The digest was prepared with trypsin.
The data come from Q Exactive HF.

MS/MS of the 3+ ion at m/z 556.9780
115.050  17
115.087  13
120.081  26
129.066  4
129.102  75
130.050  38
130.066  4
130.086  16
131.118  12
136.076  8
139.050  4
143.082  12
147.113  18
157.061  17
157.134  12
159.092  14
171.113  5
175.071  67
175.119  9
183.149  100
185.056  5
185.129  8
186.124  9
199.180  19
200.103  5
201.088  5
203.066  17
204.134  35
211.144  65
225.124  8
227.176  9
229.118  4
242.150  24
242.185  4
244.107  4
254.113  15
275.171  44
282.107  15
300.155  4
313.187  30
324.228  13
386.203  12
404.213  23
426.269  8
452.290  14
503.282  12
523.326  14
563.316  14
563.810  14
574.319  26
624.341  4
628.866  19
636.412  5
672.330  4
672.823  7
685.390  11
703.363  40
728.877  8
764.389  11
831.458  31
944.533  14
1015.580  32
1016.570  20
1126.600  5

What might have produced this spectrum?
#1 DSPIIQALKEAVEAGK (99%)

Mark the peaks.
129.102 y1-H2O | 130.086 y1-NH3 | 147.113 y1 | 175.071 a2 | 185.056 b2-H2O | 186.124 y2-H2O | 203.066 b2 | 204.134 y2 | 275.171 y3 | 282.107 b3-H2O | 300.155 int EAV | 313.187 int IQA | 324.228 int PII | 386.203 y4-H2O | 404.213 y4 | 426.269 int IIQA | 452.290 int PIIQ | 503.282 y5 | 523.326 int PIIQA | 563.316 y11-H2O(2+) | 563.810 y11-NH3(2+) | 574.319 y6 | 628.866 y12(2+) | 636.412 int PIIQAL | 703.363 y7 | 831.458 y8 | 944.533 y9 | 1015.580 y10 | 1126.600 y11-NH3

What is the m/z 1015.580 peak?
The signal at m/z 1015.580 corresponds to y10, namely the last 10 residues (ALKEAVEAGK), charge 1+.

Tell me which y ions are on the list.
y1, y2, y3, y4, y5, y6, y7, y8, y9, y10 and y12.

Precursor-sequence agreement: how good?
The error is +1.7 ppm relative to the theoretical m/z of 556.9771.

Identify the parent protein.
Polyphosphate kinase (ppk, A0A1I7NQ91, Hyphomicrobium facile), residues 391 to 406 (other genes whose proteins hold it: 1).